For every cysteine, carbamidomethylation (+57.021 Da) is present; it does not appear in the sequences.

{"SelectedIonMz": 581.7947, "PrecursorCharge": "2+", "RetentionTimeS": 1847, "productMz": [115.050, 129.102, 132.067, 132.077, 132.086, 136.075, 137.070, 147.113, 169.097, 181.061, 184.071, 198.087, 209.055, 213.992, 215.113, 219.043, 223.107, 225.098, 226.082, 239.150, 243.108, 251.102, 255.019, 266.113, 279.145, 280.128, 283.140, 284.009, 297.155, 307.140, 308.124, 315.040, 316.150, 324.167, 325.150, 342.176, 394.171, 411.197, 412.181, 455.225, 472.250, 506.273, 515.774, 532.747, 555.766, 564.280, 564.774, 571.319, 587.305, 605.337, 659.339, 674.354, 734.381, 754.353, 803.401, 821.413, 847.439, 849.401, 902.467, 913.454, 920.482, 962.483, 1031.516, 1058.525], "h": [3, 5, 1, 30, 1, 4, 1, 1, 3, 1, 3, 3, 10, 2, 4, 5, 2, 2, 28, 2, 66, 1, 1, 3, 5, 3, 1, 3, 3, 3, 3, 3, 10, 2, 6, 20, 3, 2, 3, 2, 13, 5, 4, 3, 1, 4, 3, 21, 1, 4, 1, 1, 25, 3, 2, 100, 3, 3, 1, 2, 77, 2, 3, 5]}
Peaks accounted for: 316.150 (y3 +PAE), 472.250 (y4 +R), 571.319 (y5 +V), 734.381 (y6 +Y), 821.413 (y7 +S), 920.482 (y8 +V), 243.108 (b2 +NQ), 342.176 (b3 +V), 847.439 (b7), 455.225 (y4-NH3), 803.401 (y7-H2O), 902.467 (y8-H2O), 1031.516 (y9-NH3), 225.098 (b2-H2O), 226.082 (b2-NH3), 324.167 (b3-H2O), 325.150 (b3-NH3), 411.197 (b4-H2O), 412.181 (b4-NH3), 215.113 (a2), 169.097 (int PA), 223.107 (int SY-CO), 251.102 (int SY), 506.273 (int SYVR), 136.075 (imm(Y))
Assignment: NQVSYVRPAE (confidence 99%)
Modifications: none
Calculated mass: 1161.5778 Da
Intensity explained: 74%
Bond coverage: 6 of 9
Species: Homo sapiens
Neutral mass: 1161.575 Da
Order taken from the database: N1-Q2, P8-E10

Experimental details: The sample was sourced from Homo sapiens. Fragmentation type: HCD.